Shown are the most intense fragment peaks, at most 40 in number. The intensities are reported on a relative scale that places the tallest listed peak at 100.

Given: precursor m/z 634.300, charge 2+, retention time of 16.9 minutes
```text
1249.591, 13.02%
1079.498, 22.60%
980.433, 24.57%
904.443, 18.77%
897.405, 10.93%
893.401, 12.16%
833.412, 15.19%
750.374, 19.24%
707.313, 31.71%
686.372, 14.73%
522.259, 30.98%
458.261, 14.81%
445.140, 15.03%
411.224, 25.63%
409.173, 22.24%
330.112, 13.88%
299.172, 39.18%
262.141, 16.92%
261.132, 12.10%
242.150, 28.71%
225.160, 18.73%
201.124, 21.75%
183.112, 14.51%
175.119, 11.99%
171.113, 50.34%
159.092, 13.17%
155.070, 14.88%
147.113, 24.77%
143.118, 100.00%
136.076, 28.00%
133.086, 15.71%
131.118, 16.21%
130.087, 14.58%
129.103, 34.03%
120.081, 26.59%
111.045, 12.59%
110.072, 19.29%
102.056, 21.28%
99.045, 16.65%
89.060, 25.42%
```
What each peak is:
| m/z | ion |
|---|---|
| 147.113 | y1+ +K |
| 262.141 | y2+ +D |
| 409.173 | y3+ +M(+15.99) |
| 522.259 | y4+ +L |
| 750.374 | y6+ +DI |
| 897.405 | y7+ +M(+15.99) |
| 171.113 | b2+ +GL |
| 129.103 | y1-H2O+ |
| 130.087 | y1-NH3+ |
| 458.261 | y4-CH4SO+ |
| 686.372 | y6-CH4SO+ |
| 833.412 | y7-CH4SO+ |
| 904.443 | y8-CH4SO+ |
| 143.118 | a2+ |
| 102.056 | imm E |
Potential peptides:
1. GLEAM(+15.99)DILM(+15.99)DK, probability 99%
Modified residues: oxidation on M5 and oxidation on M9
Monoisotopic mass: 1266.5836 Da
Cleavages seen: 7 of 10
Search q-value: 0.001
Measured neutral mass: 1266.585 Da
Stretches of unproven order: G1-L2, E3-A4, D6-I7

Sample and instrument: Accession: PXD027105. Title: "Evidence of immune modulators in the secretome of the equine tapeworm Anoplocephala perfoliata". Adult equine tapeworms were maintained in vitro and their secretome was fractionated by size exclusion chromatography into extracellular vesicles (EVs) and EV-depleted excretory-secretory products (ESP). Proteomics profiled whole EVs, trypsin-shaved EV surface proteins and EV-depleted ESP to identify putative immune modulators, searched against a new de novo transcriptome. Culture supernatant (DMEM, 39 °C, 5 h) centrifuged, filtered, concentrated, SEC-purified into EVs and EV-depleted ESP; EV surface shaved with trypsin (gel-free); EVs/ESP run on 1D SDS-PAGE, gel slices in-gel digested; nanoLC-MS/MS on Q Exactive HF. The protease here was trypsin. The instrument in this experiment was Q Exactive HF.